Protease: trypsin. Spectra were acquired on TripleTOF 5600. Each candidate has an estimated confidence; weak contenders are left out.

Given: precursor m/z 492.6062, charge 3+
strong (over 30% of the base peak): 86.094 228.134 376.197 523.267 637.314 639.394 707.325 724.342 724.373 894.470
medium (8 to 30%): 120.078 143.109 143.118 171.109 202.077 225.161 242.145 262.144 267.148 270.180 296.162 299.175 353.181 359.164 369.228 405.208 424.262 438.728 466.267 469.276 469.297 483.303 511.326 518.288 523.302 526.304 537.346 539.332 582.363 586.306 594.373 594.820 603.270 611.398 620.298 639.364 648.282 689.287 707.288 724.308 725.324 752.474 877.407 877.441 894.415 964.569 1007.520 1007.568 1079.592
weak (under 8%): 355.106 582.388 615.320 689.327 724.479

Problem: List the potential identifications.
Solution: GLVQALGLSNFNSR - 0.99

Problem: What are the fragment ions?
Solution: 86.094: immonium L/I | 120.078: immonium F | 143.118: a2 | 228.134: internal VQ | 270.180: b3 | 299.175: internal VQA | 359.164: y3-NH3 | 376.197: y3 | 438.728: y8-H2O++ | 469.276: b5 | 523.267: y4 | 582.363: b6 | 594.820: y11-H2O++ | 637.314: y5 | 639.394: b7 | 707.325: y6-NH3 | 724.342: y6 | 724.479: a8 | 752.474: b8 | 877.407: y8-NH3 | 1007.520: y9